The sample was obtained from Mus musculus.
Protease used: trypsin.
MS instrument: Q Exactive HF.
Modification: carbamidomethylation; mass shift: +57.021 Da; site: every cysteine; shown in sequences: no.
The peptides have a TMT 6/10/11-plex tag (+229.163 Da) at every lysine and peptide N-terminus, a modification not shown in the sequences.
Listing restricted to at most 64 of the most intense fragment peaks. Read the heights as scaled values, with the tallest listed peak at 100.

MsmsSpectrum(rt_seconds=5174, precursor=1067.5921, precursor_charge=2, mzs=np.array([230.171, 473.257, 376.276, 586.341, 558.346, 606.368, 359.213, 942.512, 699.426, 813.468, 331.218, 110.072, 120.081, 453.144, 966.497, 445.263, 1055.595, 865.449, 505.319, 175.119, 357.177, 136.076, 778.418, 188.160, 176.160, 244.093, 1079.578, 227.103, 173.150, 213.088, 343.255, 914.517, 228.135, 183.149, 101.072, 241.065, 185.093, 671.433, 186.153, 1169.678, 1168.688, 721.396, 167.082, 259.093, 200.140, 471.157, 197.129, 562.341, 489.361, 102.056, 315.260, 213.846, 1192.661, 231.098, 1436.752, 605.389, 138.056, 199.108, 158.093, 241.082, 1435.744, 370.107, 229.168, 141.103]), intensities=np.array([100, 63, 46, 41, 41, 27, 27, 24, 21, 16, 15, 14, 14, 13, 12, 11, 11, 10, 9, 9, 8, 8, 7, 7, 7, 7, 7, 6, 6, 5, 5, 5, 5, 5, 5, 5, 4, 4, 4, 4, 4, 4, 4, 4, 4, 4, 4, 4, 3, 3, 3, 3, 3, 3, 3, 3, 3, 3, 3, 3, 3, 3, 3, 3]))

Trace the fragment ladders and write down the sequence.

Precursor m/z = 1067.5921, charge = 2+, neutral mass = 2133.170 Da.

y series | from C-terminus | start H2O + H+ (19.018):
y1 376.276: +357.258 = K(+229.16)
y2 505.319: +129.043 = E
y3 606.368: +101.049 = T
y4 721.396: +115.028 = D
y5 778.418: +57.022 = G
y6 865.449: +87.031 = S
y7 966.497: +101.048 = T
y8 1079.578: +113.081 = L/I
y9 1192.661: +113.083 = L/I
y11 1435.744: +243.083 = a gap that fits D + Q, or E + N, or G + W (order open)
Whole peptide (MH+) minus the last y ion: 698.43 = residues left unassigned

The b series is read from the N-terminus and starts from a proton (1.007):
b1 359.213: +358.206 = E with the terminal +229.16
b2 473.257: +114.044 = N
b3 586.341: +113.084 = L/I
b4 699.426: +113.085 = L/I
b5 813.468: +114.042 = N
b6 942.512: +129.044 = E
b7 1055.595: +113.083 = L/I
b8 1168.688: +113.093 = L/I

The spectrum is assigned to ENIINELLTSGDTEK, calculated mass 2133.157 Da. The steps do not tell L from I, so the letters chosen there are not shown by the ladders.

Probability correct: 99%
Ions assigned:
mz,ion
102.06,imm(E)
200.14,NI-CO internal
213.09,TE-H2O internal
228.14,NI internal
230.17,whole tag
231.10,TE internal
244.09,NE internal
331.22,a(1)
357.18,INE internal
359.21,b(1)
376.28,y(1)
445.26,a(2)
473.26,b(2)
505.32,y(2)
558.35,a(3)
586.34,b(3)
606.37,y(3)
671.43,a(4)
699.43,b(4)
721.40,y(4)
778.42,y(5)
813.47,b(5)
865.45,y(6)
914.52,a(6)
942.51,b(6)
966.50,y(7)
1055.60,b(7)
1079.58,y(8)
1168.69,b(8)
1192.66,y(9)
1435.74,y(11)
1436.75,y(11) iso1